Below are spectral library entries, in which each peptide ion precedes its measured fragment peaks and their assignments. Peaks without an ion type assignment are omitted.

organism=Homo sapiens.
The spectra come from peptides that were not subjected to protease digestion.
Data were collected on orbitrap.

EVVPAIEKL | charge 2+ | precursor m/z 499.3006
70.064	14	P immonium
72.082	73	V immonium
84.045	2	E-H2O immonium
84.082	3	K-NH3 immonium
86.097	19	L/I immonium
102.056	3	a1
132.102	5	y1
141.103	7	PA-CO internal
157.134	1	AI-CO internal
169.098	21	PA internal
169.133	1	VP-CO internal
185.130	1	AI internal
197.129	3	VP internal
201.124	54	a2
211.108	12	b2-H2O
229.119	55	b2
240.134	15	EK-H2O internal
243.135	3	IE internal
258.146	5	EK internal
260.197	16	y2
268.168	2	VPA internal
282.182	19	PAI internal
310.176	5	b3-H2O
328.188	3	b3
371.230	8	y3-H2O
381.250	1	VPAI internal
389.240	11	y3
407.231	2	b4-H2O
411.224	29	PAIE internal
502.324	12	y4
539.319	16	PAIEK internal
573.361	14	y5
652.402	3	y6-H2O
670.414	100	y6
769.484	14	y7
How sure: 99%

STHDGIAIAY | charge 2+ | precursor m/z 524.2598
74.061	5	T immonium
86.097	93	L/I immonium
88.040	2	D immonium
110.072	12	H immonium
136.076	56	Y immonium
157.134	3	IA-CO internal
182.082	100	y1
185.129	4	IA internal
253.118	34	y2
423.202	6	HDGI internal
441.174	5	b4
498.193	8	b5
583.282	13	a6
611.277	18	b6
654.318	7	a7
664.304	7	b7-H2O
682.316	77	b7
767.406	4	a8
795.404	17	b8
How sure: 99%

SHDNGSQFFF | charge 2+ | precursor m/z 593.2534
84.044	3	Q-NH3 immonium
101.071	3	Q immonium
110.072	3	H immonium
120.081	100	F immonium
166.087	13	y1
216.099	2	SQ internal
225.099	3	b2
295.146	1	y2-H2O
313.156	9	y2
322.116	1	b3-H2O
340.126	2	b3
511.192	3	b5
580.211	5	b6-H2O
598.226	3	b6
708.273	6	b7-H2O
726.281	16	b7
845.353	4	a8
855.343	2	b8-H2O
856.327	4	b8-NH3
873.348	13	b8
How sure: 99%